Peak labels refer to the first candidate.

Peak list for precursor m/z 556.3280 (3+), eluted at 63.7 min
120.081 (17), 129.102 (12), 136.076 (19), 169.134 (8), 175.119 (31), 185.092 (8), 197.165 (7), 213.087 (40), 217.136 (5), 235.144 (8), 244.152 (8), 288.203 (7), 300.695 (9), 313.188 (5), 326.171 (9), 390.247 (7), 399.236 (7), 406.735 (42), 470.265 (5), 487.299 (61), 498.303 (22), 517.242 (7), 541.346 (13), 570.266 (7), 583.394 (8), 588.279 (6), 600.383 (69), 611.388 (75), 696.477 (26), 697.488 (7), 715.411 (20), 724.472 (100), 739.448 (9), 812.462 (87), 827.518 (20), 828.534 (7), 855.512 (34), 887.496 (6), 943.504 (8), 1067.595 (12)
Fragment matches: 175.12 is y1 +R; 390.25 is y3 +SK; 487.30 is y4 +P; 244.15 is y4++; 600.38 is y5 +L; 300.70 is y5++; 715.41 is y6 +D; 812.46 is y7 +P; 406.74 is y7++; 943.50 is y8 +M; 399.24 is b3 +RIE; 498.30 is b4 +V; 611.39 is b5 +L; 724.47 is b6 +L; 855.51 is b7 +M; 1067.60 is b9 +PD; 583.39 is a5; 696.48 is a6; 827.52 is a7; 185.09 is int. PS; 213.09 is int. PD; 313.19 is int. PSK; 326.17 is int. PDL
Ranking:
1) RIEVLLMPDLPSKR (confidence 0.99)
Modifications: none
Theoretical neutral mass: 1665.9600 Da
Precursor mass error: +1.3 ppm
Bonds covered: 10 of 13
From protein: Chemotaxis MotB protein (MXAN_7037, Q1CWS3)
Residues: 255-268
Species: Myxococcus xanthus

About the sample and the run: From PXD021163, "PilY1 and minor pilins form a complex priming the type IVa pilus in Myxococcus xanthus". Derived from Myxococcus xanthus DK 1622. Conditions of this sample: strain: DK1622 derivative. enzyme=trypsin. For these measurements the instrument was Q Exactive.